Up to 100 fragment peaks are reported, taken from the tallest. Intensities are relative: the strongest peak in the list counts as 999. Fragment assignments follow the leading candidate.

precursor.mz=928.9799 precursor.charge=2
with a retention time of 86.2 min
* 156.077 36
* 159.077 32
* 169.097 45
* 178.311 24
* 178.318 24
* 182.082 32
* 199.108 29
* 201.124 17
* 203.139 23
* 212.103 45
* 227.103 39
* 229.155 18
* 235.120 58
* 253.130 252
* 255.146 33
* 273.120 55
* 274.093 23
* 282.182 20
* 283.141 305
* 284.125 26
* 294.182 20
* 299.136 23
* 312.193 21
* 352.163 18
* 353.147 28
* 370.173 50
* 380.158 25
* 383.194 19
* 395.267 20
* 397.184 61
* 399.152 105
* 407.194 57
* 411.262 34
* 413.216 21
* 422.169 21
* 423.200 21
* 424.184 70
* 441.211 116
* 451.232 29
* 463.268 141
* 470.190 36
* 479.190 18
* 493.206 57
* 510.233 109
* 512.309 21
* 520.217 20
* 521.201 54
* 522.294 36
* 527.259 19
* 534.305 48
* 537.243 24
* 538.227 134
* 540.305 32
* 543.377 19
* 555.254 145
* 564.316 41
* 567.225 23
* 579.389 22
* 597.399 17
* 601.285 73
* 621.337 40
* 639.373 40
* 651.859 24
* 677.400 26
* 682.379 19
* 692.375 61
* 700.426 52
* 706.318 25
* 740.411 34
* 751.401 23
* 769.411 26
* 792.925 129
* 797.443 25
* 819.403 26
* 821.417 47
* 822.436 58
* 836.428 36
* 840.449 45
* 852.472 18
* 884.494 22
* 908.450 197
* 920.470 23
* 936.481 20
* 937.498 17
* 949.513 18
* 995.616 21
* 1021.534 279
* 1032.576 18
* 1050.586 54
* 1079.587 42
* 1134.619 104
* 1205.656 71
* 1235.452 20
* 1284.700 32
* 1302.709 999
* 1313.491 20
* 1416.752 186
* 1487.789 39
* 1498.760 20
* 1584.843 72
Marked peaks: y(1) (156.08), b(2) (159.08), internal PA (169.10), internal LS (201.12), internal NP (212.10), y(2)-H2O (235.12), y(2) (253.13), b(3) (273.12), internal PAI (282.18), internal ANP (283.14), b(4)-H2O (352.16), b(4)-NH3 (353.15), b(4) (370.17), internal PAIL (395.27), internal NPAN (397.18), a(5) (413.22), b(5)-H2O (423.20), b(5)-NH3 (424.18), b(5) (441.21), internal PANPA (451.23), y(4) (463.27), a(6) (527.26), y(5) (534.31), b(6)-H2O (537.24), b(6)-NH3 (538.23), b(6) (555.25), internal PANPAI (564.32), y(6) (621.34), y(13)++ (651.86), y(7) (692.38), b(8)-NH3 (706.32), y(16)++ (792.93), b(9)-NH3 (819.40), y(8) (821.42), b(9) (836.43), y(9) (908.45), precursor-NH3++ (920.47), b(10) (949.51), y(10) (1021.53), y(11) (1134.62), y(12) (1205.66), y(13)-H2O (1284.70), y(13) (1302.71), y(14) (1416.75), y(15) (1487.79), y(16) (1584.84)
Best match: SANPANPAILSEASAPIPH
Confidence in the match: firm
PTMs: none
Molecular formula: C81H129N23O27
Monoisotopic mass: 1855.9428 Da
Precursor error: +1.3 ppm
Bonds covered: 16 of 18
Observed mass: 1855.945 Da
Termini: one end was not made by the enzyme

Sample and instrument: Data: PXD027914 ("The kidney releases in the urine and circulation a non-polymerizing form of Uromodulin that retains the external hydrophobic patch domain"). The sample was obtained from Homo sapiens. Sample details: method: Orbitrap Fusion Lumos, chymotrypsin digest, EThcD. The proteins had been digested by chymotrypsin. Fragmentation: HCD.